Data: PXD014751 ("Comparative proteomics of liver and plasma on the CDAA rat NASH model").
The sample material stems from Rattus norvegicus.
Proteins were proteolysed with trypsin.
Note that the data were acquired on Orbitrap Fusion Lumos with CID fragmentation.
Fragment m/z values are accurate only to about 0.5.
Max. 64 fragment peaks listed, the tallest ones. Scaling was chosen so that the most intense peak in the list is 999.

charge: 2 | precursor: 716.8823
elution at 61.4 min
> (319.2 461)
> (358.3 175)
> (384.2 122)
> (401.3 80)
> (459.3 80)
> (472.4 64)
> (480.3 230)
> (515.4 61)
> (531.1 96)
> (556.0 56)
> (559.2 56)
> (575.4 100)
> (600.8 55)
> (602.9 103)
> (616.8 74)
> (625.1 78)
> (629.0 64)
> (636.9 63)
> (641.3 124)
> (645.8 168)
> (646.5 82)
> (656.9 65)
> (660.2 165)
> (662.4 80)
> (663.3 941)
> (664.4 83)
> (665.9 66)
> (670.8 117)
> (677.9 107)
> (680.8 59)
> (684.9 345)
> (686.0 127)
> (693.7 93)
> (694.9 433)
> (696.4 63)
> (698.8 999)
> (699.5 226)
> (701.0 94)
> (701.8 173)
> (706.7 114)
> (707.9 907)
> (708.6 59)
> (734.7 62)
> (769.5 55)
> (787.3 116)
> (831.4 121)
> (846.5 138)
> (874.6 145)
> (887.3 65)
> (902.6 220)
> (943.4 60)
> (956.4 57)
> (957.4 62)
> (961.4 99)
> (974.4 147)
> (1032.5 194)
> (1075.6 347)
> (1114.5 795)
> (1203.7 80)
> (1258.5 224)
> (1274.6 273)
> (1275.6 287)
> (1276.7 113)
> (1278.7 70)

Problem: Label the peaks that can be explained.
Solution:
y3	401.3
y4	472.4
y6	646.5
y8	846.5
y9	974.4
y10	1075.6
b1	358.3
b2	459.3
b5	787.3
b6	874.6
b7	961.4
b8	1032.5
b10	1258.5
y3-NH3	384.2
y9-H2O	956.4
y9-NH3	957.4
b5-H2O	769.5
b7-H2O	943.4
prec-H2O²⁺	707.9

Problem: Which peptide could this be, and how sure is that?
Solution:
#1 [+229.1629]-QTQTVSSAPER (prob. 0.99)

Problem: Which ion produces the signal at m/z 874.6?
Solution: m/z 874.6 = b6; the first 6 residues (QTQTVS), charge 1+.

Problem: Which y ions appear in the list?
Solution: y3, y4, y6, y8, y9 and y10.

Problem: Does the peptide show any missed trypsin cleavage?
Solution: None were missed.